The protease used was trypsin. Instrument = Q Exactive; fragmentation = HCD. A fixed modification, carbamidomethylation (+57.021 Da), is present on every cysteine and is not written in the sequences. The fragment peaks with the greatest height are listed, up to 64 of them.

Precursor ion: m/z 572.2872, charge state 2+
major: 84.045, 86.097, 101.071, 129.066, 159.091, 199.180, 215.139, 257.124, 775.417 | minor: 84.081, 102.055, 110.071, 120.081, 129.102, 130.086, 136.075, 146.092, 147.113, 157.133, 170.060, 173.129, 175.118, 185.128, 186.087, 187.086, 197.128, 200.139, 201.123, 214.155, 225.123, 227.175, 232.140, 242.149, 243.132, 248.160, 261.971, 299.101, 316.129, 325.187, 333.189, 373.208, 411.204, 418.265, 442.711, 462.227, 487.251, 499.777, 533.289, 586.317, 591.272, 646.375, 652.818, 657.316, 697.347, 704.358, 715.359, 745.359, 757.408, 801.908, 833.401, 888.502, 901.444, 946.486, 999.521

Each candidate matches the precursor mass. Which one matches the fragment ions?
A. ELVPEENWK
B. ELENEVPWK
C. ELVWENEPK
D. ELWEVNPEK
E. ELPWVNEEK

D - ELWEVNPEK.

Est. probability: 0.99
Annotated peaks:
* 86.097 = immonium L/I
* 159.091 = immonium W
* 215.139 = a(2)
* 84.045 = immonium E-H2O
* 129.102 = y(1)-H2O
* 373.208 = y(3)
* 147.113 = y(1)
* 84.081 = immonium K-NH3
* 715.359 = y(6)
* 586.317 = y(5)
* 901.444 = y(7)
* 102.055 = a(1)
* 130.086 = y(1)-NH3
* 225.123 = b(2)-H2O
* 487.251 = y(4)
* 442.711 = y(7)-NH3(2+)
* 411.204 = b(3)-H2O
* 243.132 = b(2)
* 697.347 = y(6)-H2O
* 657.316 = b(5)
Likely interfering peptide: ILGQDDKIELEETGR (3+, m/z 572.63): y(1) 175.118, b(2) 227.175, y(2) 232.140, y(3) 333.189, y(4) 462.227, y(5) 591.272, y(6) 704.358, y(7) 833.401, y(8) 946.486